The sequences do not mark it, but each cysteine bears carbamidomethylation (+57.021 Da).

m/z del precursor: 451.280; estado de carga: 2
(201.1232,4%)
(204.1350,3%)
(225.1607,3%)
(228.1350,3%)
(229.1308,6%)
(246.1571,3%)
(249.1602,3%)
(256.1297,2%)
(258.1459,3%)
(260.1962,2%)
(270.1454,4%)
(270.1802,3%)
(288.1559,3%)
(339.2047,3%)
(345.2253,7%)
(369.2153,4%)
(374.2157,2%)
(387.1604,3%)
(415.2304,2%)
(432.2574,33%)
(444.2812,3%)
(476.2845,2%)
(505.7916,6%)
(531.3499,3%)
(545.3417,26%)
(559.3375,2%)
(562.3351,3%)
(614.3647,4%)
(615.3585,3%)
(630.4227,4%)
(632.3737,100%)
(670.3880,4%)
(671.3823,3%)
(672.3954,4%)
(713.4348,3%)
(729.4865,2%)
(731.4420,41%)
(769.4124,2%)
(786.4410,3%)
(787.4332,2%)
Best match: GLVSLSVAR, near certain, 99%
Chemical formula: C39H72N12O12 | Theoretical neutral mass: 900.5393 Da | Intensity explained: 78% | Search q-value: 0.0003 | Protein match: Serine proteinase stubble-like isoform X1 (LOC113515016, A0A6J1WRM7) | Organism: Galleria mellonella | Observed mass: 900.545 Da | Residues the ladder does not order: G1-L2, A8-R9
Marked peaks:
(201.1232,4%) int SL
(204.1350,3%) ?
(225.1607,3%) ?
(228.1350,3%) ?
(229.1308,6%) y2-NH3
(246.1571,3%) y2
(249.1602,3%) ?
(256.1297,2%) ?
(258.1459,3%) int SVA
(260.1962,2%) ?
(270.1454,4%) int SLS-H2O
(270.1802,3%) b3
(288.1559,3%) int SLS
(339.2047,3%) b4-H2O
(345.2253,7%) y3
(369.2153,4%) ?
(374.2157,2%) ?
(387.1604,3%) ?
(415.2304,2%) y4-NH3
(432.2574,33%) y4
(444.2812,3%) ?
(476.2845,2%) ?
(505.7916,6%) ?
(531.3499,3%) ?
(545.3417,26%) y5
(559.3375,2%) ?
(562.3351,3%) ?
(614.3647,4%) y6-H2O
(615.3585,3%) ?
(630.4227,4%) ?
(632.3737,100%) y6
(670.3880,4%) ?
(671.3823,3%) ?
(672.3954,4%) ?
(713.4348,3%) y7-H2O
(729.4865,2%) ?
(731.4420,41%) y7
(769.4124,2%) ?
(786.4410,3%) ?
(787.4332,2%) ?

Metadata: The biological source of the sample is Galleria mellonella. Saliva diluted in Tris-Cl/NaCl/DTT/glycerol buffer; tryptic peptides separated on Easy-nLC 1000 with PepMap C18 (15 cm), 60 min gradient; Q Exactive HF, data-dependent top-15 HCD, positive mode; Sequest/Proteome Discoverer search. Sample conditions: material: saliva; time: larva; medium: beeswax. Peptides were produced with trypsin as the protease. Instrument = Q Exactive HF.